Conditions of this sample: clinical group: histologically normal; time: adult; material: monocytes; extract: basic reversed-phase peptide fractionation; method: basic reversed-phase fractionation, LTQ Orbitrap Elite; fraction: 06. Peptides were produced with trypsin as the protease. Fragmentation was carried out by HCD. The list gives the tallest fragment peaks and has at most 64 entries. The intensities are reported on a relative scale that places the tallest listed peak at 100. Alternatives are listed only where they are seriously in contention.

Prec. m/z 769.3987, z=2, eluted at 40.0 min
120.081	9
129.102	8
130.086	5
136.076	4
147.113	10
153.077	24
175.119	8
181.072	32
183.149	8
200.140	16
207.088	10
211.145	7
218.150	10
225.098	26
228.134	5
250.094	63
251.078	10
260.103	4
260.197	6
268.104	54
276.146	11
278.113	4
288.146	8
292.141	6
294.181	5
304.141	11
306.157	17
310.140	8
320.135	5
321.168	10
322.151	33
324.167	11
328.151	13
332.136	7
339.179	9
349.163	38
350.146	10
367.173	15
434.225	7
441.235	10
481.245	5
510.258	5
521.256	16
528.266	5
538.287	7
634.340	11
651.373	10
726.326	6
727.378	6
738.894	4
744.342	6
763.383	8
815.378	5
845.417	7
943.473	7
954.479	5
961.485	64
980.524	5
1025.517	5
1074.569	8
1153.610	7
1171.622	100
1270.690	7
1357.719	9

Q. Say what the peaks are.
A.
129.102  y1-H2O+
130.086  y1-NH3+
147.113  y1+
153.077  a1+
181.072  b1+
183.149  int(PL-CO)
200.140  y2-H2O+
211.145  int(PL)
218.150  y2+
250.094  b2-H2O+
268.104  b2+
310.140  int(PTE-H2O)
328.151  int(PTE)
339.179  a3+
349.163  b3-H2O+
367.173  b3+
434.225  y4+
441.235  int(LPTE)
481.245  y9++
521.256  y5+
528.266  int(PTELS)
538.287  int(PLPTE)
634.340  y6+
651.373  int(PLPTEL)
763.383  y7+
943.473  y9-H2O+
961.485  y9+
1074.569  y10+
1153.610  y11-H2O+
1171.622  y11+
1270.690  y12+
1357.719  y13+

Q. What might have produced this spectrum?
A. [Carbamyl]-HSVPLPTELSSEAK (99%)

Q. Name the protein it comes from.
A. MICOS complex subunit MIC27 (APOOL, Q6UXV4), residues 219 to 232.

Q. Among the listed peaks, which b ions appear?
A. b1, b2 and b3.

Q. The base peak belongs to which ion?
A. The peak at m/z 1171.622 comes from y11+, that is, the last 11 residues (PLPTELSSEAK), charge 1+.